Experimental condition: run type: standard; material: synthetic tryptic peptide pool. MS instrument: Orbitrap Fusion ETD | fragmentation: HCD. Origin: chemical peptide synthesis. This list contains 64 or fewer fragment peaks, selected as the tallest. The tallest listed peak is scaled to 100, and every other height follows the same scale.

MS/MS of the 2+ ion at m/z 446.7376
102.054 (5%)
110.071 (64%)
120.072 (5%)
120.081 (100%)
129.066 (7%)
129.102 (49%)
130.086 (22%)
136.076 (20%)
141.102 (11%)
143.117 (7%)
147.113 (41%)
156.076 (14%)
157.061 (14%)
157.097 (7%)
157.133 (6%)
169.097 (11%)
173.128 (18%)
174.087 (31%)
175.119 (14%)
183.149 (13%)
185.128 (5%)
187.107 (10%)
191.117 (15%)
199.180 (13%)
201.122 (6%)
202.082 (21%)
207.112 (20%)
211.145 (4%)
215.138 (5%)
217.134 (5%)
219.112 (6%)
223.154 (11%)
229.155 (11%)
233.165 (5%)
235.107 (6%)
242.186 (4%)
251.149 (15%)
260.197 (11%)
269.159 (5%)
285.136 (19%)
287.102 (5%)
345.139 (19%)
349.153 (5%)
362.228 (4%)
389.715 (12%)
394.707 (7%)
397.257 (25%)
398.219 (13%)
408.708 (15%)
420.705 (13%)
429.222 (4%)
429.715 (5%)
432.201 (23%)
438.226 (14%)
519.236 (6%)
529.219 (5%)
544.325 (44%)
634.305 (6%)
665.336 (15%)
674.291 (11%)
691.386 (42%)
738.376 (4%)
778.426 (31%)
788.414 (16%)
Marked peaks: 147.11 y1 +K, 260.20 y2 +I, 397.26 y3 +H, 544.33 y4 +F, 691.39 y5 +F, 778.43 y6 +S, 389.72 y6++, 202.08 b2 +NS, 349.15 b3 +F, 129.10 y1-H2O, 130.09 y1-NH3, 242.19 y2-H2O, 174.09 a2, 438.23 precursor-NH3++, 207.11 internal-SF-CO, 223.15 internal-HI-CO, 235.11 internal-SF, 251.15 internal-HI, 285.14 internal-FH, 398.22 internal-FHI, 432.20 internal-FFH, 519.24 internal-SFFH, 110.07 imm. H, 120.08 imm. F
Rank 1: NSFFHIK [99%]
Formula: C43H61N11O10 | Calculated monoisotopic mass: 891.4603 Da | Error: +0.4 ppm | Intensity explained: 63% | Bond coverage: 6 of 6 | Specificity: one end was not made by the enzyme | Residues whose order the peaks leave open: none